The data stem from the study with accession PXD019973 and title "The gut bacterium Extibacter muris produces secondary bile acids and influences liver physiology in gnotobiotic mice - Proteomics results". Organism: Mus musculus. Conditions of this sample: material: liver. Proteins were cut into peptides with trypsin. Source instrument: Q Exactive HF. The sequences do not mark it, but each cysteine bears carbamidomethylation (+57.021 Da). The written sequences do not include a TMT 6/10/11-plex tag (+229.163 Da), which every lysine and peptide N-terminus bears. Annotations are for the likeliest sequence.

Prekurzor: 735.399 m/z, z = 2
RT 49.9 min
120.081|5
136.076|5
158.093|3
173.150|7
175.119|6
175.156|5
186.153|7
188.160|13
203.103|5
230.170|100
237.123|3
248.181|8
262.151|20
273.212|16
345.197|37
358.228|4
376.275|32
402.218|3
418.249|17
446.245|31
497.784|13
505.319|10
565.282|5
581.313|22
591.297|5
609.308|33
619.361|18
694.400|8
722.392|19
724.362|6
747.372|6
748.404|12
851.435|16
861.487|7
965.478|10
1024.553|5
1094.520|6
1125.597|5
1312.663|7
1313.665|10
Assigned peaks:
m/z 136.076: Y immonium
m/z 230.170: intact tag
m/z 345.197: b1
m/z 376.275: y1
m/z 418.249: a2
m/z 446.245: b2
m/z 505.319: y2
m/z 581.313: a3
m/z 591.297: b3-H2O
m/z 609.308: b3
m/z 619.361: y3
m/z 694.400: a4
m/z 722.392: b4
m/z 748.404: y4
m/z 851.435: b5
m/z 861.487: y5
m/z 965.478: b6
m/z 1024.553: y6
m/z 1094.520: b7
m/z 1125.597: y7
What it could be:
1) DTYLENEK (prob. 0.99)
Mods: only the fixed ones
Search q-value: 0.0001
Observed mass: 1468.783 Da
Stretches of unproven order: none